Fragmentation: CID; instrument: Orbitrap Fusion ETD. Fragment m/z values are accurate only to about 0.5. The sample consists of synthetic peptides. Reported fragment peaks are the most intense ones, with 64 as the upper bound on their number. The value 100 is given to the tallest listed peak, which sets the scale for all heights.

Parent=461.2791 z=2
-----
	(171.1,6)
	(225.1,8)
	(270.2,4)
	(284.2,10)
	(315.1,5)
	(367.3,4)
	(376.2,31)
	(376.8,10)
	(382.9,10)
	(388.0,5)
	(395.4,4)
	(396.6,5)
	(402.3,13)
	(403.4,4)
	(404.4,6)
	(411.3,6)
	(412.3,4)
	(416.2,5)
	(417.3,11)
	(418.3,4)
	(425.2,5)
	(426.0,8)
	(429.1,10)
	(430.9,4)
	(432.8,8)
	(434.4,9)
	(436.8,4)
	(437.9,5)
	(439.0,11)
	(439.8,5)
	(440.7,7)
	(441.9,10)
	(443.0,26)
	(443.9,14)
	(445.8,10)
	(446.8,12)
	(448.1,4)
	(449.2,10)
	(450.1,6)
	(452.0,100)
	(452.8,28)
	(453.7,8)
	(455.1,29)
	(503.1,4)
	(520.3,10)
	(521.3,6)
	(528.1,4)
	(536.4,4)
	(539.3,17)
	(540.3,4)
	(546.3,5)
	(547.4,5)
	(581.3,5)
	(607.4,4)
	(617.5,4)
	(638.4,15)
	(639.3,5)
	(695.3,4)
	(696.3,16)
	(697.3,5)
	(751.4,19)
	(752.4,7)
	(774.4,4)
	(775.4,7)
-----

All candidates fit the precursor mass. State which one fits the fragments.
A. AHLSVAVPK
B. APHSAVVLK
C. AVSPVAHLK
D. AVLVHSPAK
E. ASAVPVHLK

The answer is D.

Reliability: 99%
Matched peaks:
mz,ion
452.0,precursor-H2O^2+
376.2,y7^2+
751.4,y7
539.3,y5
638.4,y6
402.3,y4
284.2,b3
520.3,b5
426.0,y8^2+
752.4,y7 isotope
775.4,b8
171.1,b2
315.1,y3
639.3,y6 isotope
607.4,b6
540.3,y5 isotope
403.4,y4 isotope